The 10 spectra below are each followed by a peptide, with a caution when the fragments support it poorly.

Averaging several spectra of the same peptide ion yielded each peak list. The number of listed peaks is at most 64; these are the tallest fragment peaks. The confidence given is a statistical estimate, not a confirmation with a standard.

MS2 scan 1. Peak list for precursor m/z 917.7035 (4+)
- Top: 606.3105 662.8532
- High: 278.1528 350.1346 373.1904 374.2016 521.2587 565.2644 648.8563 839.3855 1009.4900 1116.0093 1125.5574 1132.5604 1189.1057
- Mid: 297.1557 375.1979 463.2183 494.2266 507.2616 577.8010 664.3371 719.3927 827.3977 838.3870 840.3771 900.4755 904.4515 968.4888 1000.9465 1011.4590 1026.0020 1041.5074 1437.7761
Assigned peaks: 278.1528 y(2); 494.2266 y(4); 565.2644 y(5); 664.3371 y(6); 827.3977 y(7); 1125.5574 y(10); 1116.0093 y(19)^2; 350.1346 b(3); 463.2183 b(4); 904.4515 b(8); 1041.5074 b(9); 521.2587 b(9)^2; 577.8010 b(10)^2; 606.3105 b(11)^2; 662.8532 b(12)^2; 1437.7761 b(13); 719.3927 b(13)^2; 374.2016 PLY internal
Rank 1: DAYLIGRDHLGIIPLYMGYDEHGQLYVASEMK
Estimated confidence: 90%
Other candidates: none
Modifications: none
Calculated monoisotopic mass: 3666.7851 Da
Bonds covered: 14 of 31
Species: Escherichia coli

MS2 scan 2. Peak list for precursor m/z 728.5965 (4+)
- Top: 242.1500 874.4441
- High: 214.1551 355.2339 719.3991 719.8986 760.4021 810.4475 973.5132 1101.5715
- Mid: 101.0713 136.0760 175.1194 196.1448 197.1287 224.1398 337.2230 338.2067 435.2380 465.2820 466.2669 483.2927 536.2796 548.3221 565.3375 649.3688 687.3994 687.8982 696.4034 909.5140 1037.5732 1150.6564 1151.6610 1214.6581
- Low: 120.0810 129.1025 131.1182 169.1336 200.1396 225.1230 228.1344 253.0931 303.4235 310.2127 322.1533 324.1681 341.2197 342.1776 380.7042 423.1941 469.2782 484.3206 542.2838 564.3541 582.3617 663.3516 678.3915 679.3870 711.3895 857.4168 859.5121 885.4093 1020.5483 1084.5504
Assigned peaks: 1084.5504 y(9); 253.0931 b(2); 423.1941 b(4); 536.2796 b(5); 649.3688 b(6); 859.5121 b(8); 129.1025 y(1)-H2O; 1020.5483 y(9)-CH4SO; 101.0713 immonium Q; 136.0760 immonium Y
Rank 1: DHLGIIPLYM(ox)GYDEHGQLYVASEM(ox)K
Estimated confidence: 90%
Other candidates: none
Modifications: oxidation on M10 and oxidation on M24
Calculated monoisotopic mass: 2910.3568 Da
Bonds covered: 6 of 24
Species: Escherichia coli

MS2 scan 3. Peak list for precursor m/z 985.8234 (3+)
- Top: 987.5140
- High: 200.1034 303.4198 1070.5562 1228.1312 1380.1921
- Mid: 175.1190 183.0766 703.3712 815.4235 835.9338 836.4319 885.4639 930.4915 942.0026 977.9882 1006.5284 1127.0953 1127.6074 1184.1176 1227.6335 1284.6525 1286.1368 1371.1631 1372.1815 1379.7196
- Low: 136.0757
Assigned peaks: 175.1190 y(1); 703.3712 y(6); 930.4915 y(8); 835.9338 y(14)^2; 885.4639 y(15)^2; 942.0026 y(16)^2; 1006.5284 y(17)^2; 1070.5562 y(18)^2; 1127.0953 y(19)^2; 1228.1312 y(21)^2; 200.1034 b(2); 183.0766 b(2)-NH3; 836.4319 y(14)^2 iso1; 1127.6074 y(19)^2 iso1
Rank 1: AQWN(deam)SN(deam)IQELVNRLQNDQVLETANR
Estimated confidence: 90%
Other candidates: none
Modifications: deamidation on N4 and deamidation on N6
Calculated monoisotopic mass: 2954.4482 Da
Bonds covered: 11 of 24

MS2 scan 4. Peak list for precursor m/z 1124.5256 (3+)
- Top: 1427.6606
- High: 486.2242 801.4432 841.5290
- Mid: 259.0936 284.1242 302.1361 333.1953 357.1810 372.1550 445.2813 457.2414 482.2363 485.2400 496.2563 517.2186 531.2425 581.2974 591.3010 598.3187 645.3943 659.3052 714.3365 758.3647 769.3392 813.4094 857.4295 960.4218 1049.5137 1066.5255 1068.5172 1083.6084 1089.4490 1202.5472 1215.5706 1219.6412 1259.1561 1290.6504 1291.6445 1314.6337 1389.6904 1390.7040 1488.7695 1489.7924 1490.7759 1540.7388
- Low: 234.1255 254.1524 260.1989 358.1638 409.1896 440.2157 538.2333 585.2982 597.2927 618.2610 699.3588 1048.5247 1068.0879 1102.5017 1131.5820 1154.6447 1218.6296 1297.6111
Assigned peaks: 333.1953 y(2); 496.2563 y(3); 659.3052 y(4); 960.4218 y(7); 1089.4490 y(8); 1202.5472 y(9); 1427.6606 y(11); 714.3365 y(11)^2; 1540.7388 y(12); 372.1550 b(4); 485.2400 b(5); 598.3187 b(6); 699.3588 b(7); 813.4094 b(8); 1102.5017 b(10); 1215.5706 b(11); 1314.6337 b(12); 581.2974 b(6)-NH3; 1297.6111 b(12)-NH3; 457.2414 a(5); 284.1242 VDS-H2O internal; 302.1361 VDS internal; 597.2927 PQLEE internal
Rank 1: DAANLLTNC(cam)EIVVDSSQ(deam)LPQLEEGDYYWK
Estimated confidence: 80%
Other candidates: DAANLLTN(deam)C(cam)EIVVDSSQLPQLEEGDYYWK 20%
Species: Escherichia coli

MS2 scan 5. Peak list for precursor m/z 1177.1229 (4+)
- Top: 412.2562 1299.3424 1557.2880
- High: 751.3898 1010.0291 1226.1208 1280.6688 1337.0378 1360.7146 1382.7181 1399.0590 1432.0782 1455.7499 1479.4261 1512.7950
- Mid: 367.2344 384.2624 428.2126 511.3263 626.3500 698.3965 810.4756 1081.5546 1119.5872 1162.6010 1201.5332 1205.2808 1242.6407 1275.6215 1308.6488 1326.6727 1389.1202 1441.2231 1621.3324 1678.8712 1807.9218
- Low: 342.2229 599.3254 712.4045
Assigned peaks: 751.3898 y(5); 1308.6488 y(10); 1010.0291 y(17)^2; 1226.1208 y(21)^2; 1382.7181 y(24)^2; 1557.2880 y(27)^2; 1621.3324 y(28)^2; 1242.6407 y(32)^3; 1299.3424 y(34)^3; 1337.0378 y(35)^3; 1360.7146 y(36)^3; 1399.0590 y(37)^3; 1432.0782 y(38)^3; 1455.7499 y(39)^3; 1479.4261 y(40)^3; 412.2562 b(5); 511.3263 b(6); 626.3500 b(7); 810.4756 b(9); 384.2624 a(5)
Rank 1: AVVAAVDALGLLEEIKPHDLTVPYGDRGGVVIEPMLTDQWYVR
Estimated confidence: 90%
Other candidates: none
Modifications: none
Calculated monoisotopic mass: 4704.4625 Da
Bonds covered: 15 of 42
Species: Escherichia coli

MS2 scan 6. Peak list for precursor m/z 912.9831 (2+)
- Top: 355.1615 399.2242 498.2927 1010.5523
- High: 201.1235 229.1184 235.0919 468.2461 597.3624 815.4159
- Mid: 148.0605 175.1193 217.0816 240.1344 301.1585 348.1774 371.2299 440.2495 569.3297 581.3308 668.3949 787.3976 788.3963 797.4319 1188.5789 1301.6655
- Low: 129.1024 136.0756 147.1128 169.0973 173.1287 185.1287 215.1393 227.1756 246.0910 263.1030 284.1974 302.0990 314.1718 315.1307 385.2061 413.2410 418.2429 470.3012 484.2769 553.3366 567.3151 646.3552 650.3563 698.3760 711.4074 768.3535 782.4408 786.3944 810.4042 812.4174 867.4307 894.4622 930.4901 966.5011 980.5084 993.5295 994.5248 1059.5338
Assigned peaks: 148.0605 y(1); 235.0919 y(2); 348.1774 y(3); 815.4159 y(8); 229.1184 b(2); 399.2242 b(4); 498.2927 b(5); 597.3624 b(6); 668.3949 b(7); 1010.5523 b(10); 217.0816 y(2)-H2O; 894.4622 b(9)-NH3; 993.5295 b(10)-NH3; 201.1235 a(2); 371.2299 a(4); 470.3012 a(5); 169.0973 PA internal; 185.1287 IA internal; 227.1756 IL internal; 240.1344 PAA internal; 284.1974 IAV internal; 315.1307 AEN internal; 355.1615 PAAD internal; 413.2410 ADIL internal; 468.2461 PAADI internal; 581.3308 PAADIL internal; 994.5248 b(10)-NH3 iso1
Rank 1: DIAVVVAENVPAADILSE
Estimated confidence: 99%
Other candidates: none
Modifications: none
Calculated monoisotopic mass: 1823.9517 Da
Bonds covered: 9 of 17
Species: Escherichia coli

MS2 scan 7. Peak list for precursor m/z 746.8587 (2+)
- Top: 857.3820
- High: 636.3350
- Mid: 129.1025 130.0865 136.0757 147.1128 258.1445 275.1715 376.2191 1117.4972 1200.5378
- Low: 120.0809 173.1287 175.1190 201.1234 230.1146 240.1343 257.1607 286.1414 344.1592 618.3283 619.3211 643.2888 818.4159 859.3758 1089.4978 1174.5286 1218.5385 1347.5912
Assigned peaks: 147.1128 y(1); 275.1715 y(2); 376.2191 y(3); 636.3350 y(5); 643.2888 b(5); 857.3820 b(7); 1117.4972 b(9); 1218.5385 b(10); 129.1025 y(1)-H2O; 130.0865 y(1)-NH3; 257.1607 y(2)-H2O; 258.1445 y(2)-NH3; 618.3283 y(5)-H2O; 1200.5378 b(10)-H2O; 1089.4978 a(9); 230.1146 TQ internal; 136.0757 immonium Y; 619.3211 y(5)-H2O iso1
Rank 1: C(pyrocam)ETIRVDPYTQK
Estimated confidence: 90%
Other candidates: none
Modifications: cyclised carbamidomethylation on C1
Calculated monoisotopic mass: 1491.7028 Da
Bonds covered: 5 of 11
Species: Escherichia coli

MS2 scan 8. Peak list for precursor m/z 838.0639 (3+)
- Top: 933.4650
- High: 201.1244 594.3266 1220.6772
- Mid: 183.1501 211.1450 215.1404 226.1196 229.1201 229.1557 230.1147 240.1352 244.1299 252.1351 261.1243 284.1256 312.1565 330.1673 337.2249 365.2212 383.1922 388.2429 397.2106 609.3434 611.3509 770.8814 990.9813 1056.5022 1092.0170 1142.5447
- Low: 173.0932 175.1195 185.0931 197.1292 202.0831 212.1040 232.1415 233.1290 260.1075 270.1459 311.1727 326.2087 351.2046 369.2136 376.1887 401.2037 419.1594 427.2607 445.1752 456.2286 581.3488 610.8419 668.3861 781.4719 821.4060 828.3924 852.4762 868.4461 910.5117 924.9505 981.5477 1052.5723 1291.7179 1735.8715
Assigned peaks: 175.1195 y(1); 232.1415 y(2); 388.2429 y(3); 252.1351 y(4)^2; 770.8814 y(13)^2; 828.3924 y(14)^2; 933.4650 y(16)^2; 990.9813 y(17)^2; 1056.5022 y(18)^2; 1092.0170 y(19)^2; 229.1201 b(2); 330.1673 b(3); 401.2037 b(4); 924.9505 y(16)-NH3^2; 312.1565 b(3)-H2O; 383.1922 b(4)-H2O; 201.1244 a(2); 173.0932 TA internal; 183.1501 PL-CO internal; 197.1292 LT-H2O internal; 211.1450 PL internal; 215.1404 LT internal; 376.1887 LFD internal; 397.2106 PLDA internal; 419.1594 TAMD internal
Rank 1: DLTAMDPLDAQAQYSELFDRGR
Estimated confidence: 99%
Other candidates: none
Modifications: none
Calculated monoisotopic mass: 2511.1700 Da
Bonds covered: 11 of 21

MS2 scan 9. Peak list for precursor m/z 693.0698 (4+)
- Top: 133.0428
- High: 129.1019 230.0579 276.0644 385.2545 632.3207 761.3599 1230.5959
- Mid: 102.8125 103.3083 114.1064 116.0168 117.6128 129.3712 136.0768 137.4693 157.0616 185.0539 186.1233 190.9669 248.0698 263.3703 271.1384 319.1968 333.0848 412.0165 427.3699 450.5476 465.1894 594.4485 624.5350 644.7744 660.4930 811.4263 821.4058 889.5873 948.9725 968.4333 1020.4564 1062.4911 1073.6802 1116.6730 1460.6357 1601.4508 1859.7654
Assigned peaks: 385.2545 y(3); 632.3207 y(5); 761.3599 y(6); 1020.4564 y(8); 1230.5959 y(10); 276.0644 b(2); 333.0848 b(3); 133.0428 a(1); 248.0698 a(2); 186.1233 GK internal; 136.0768 immonium Y
Rank 1: C(cam)DGC(cam)YDRVAEGKKPIC(cam)VESC(cam)PLR
Estimated confidence: 90%
Other candidates: none
Modifications: carbamidomethylation on C1, carbamidomethylation on C4, carbamidomethylation on C16 and carbamidomethylation on C20
Calculated monoisotopic mass: 2768.2503 Da
Bonds covered: 7 of 22
Species: Escherichia coli

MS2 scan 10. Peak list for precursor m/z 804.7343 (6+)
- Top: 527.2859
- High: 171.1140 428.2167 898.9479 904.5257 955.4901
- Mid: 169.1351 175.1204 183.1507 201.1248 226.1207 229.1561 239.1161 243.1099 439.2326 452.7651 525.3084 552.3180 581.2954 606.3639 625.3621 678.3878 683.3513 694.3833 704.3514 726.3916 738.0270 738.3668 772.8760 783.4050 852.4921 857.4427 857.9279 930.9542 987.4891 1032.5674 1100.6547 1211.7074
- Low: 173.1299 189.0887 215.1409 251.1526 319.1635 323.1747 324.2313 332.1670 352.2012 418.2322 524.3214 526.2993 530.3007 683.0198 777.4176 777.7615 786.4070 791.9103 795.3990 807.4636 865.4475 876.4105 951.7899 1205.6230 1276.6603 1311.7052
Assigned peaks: 319.1635 y(3); 418.2322 y(4); 581.2954 y(5); 694.3833 y(6); 807.4636 y(7); 904.5257 y(8); 452.7651 y(8)^2; 1100.6547 y(10); 171.1140 b(2)
Rank 1: AVESEGGQLLITADHGNAEQMRDPATGQAHTAHTN(deam)LPVPLIYVGDK
Estimated confidence: 30%
Other candidates: AVESEGGQLLITADHGN(deam)AEQMRDPATGQAHTAHTNLPVPLIYVGDK 25%

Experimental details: The sample was taken from Escherichia coli. Acquired with HCD fragmentation.